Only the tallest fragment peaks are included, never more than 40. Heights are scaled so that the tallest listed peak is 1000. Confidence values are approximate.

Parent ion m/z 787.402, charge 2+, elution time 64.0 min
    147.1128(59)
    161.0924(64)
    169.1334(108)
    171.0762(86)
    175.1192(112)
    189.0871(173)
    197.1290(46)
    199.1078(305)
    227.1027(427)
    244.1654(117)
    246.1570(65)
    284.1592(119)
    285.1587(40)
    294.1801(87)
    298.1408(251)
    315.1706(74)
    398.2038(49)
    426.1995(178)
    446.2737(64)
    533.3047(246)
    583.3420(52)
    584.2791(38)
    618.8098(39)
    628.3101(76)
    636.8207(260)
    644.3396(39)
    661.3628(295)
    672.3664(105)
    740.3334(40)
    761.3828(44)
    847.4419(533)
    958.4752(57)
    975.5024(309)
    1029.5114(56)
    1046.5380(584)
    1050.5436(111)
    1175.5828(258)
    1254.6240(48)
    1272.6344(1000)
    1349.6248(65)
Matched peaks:
1272.6344: y11
1046.5380: y9
847.4419: y7
227.1027: internal PE
975.5024: y8
199.1078: internal PE-CO
661.3628: y6
636.8207: y11²⁺
1175.5828: y10
298.1408: internal PEA
533.3047: y5
426.1995: internal PEAQ
189.0871: b2
284.1592: b3-H2O
175.1192: y1
171.0762: b2-H2O
628.3101: y11-NH3²⁺
246.1570: y2
161.0924: a2
446.2737: y4
958.4752: y8-NH3
1029.5114: y9-NH3
1254.6240: y11-H2O
740.3334: internal PEAQWQ
644.3396: y6-NH3
Peptide call: TSIPEAQWQSSLAR (prob. 99%)
Molecular formula: C68H108N20O23; Share of listed intensity explained: 85%; Backbone bonds with an ion: 11 of 13; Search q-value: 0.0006; From protein: Fatty acid synthase (FASN, F7DDN1); Neutral mass: 1572.789 Da

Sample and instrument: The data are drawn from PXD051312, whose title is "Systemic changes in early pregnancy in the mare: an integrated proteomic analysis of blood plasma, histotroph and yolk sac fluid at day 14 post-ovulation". Taxon: Equus caballus. Proteolysis was carried out with trypsin. MS/MS fragmentation: HCD.